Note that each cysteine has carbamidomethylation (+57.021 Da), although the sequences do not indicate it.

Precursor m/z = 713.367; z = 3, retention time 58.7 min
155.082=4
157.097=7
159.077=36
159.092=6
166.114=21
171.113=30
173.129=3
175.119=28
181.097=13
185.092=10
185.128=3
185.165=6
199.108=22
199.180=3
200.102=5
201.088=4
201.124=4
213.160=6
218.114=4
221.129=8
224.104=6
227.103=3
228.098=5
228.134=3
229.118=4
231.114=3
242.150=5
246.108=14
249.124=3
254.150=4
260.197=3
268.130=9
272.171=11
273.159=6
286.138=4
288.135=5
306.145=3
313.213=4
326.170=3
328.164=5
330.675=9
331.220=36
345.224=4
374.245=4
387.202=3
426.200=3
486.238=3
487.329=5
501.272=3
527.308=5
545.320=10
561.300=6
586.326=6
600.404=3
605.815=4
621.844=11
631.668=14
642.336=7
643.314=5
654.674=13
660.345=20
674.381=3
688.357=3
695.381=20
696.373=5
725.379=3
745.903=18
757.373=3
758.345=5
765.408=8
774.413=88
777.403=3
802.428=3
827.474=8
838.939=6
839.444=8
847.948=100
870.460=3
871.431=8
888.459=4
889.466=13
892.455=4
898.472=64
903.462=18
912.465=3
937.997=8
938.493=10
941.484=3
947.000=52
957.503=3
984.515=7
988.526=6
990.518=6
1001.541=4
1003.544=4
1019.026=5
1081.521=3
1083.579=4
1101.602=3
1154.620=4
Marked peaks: y15^2 847.948 | y14^2 774.413 | y16^2 898.472 | y17^2 947.000 | b2 159.077 | y2 331.220 | internal AV 171.113 | y1 175.119 | internal PT 199.108 | y2^2 166.114 | y12^2 695.381 | y5 660.345 | y13^2 745.903 | y17^3 631.668 | b3 246.108 | y16-H2O^2 889.466 | internal PT-H2O 181.097 | y11^2 621.844 | y17-NH3^2 938.493 | y4 545.320 | internal SP 185.092 | internal SPT-H2O 268.130 | y5^2 330.675 | internal TF-CO 221.129 | y14-H2O^2 765.408 | y17-H2O^2 937.997 | y15-H2O^2+i 839.444 | y7-NH3 871.431 | y8-NH3 984.515 | internal SP-CO 157.097 | y5-H2O 642.336 | internal VL-CO 185.165 | y15-H2O^2 838.939 | y10^2 586.326 | internal VL 213.160 | y18^2 990.518 | y4^2 273.159 | internal TFG-H2O 288.135 | y19^2 1019.026 | y6-NH3 758.345 | y4-H2O 527.308 | y5-NH3 643.314 | internal AAV 242.150 | b3-H2O 228.098 | y2-H2O 313.213 | y9-NH3 1083.579 | internal LD-CO 201.124 | internal LD 229.118 | y10-NH3 1154.620 | y8 1001.541 | y7 888.459 | a3 218.114 | internal SPT 286.138 | internal TF-H2O 231.114 | internal TF 249.124 | internal TFG 306.145 | b5-H2O 426.200 | y8^2 501.272
Assignment: TGSPTFGTFAAVLLDDVDRR
Confidence: confident, 99%
Formula: C94H148N26O31 | Monoisotopic mass: 2137.0804 Da | Bond coverage: 16 of 19 | Precursor neutral mass: 2137.079 Da | Stretches of unproven order: A11-V12, L14-D15, V17-D18

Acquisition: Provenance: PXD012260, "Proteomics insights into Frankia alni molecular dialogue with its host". Species: Frankia alni ACN14a. Conditions of this sample: strain: ACN14a. Peptides were generated by digestion with trypsin. Instrument used: Q Exactive.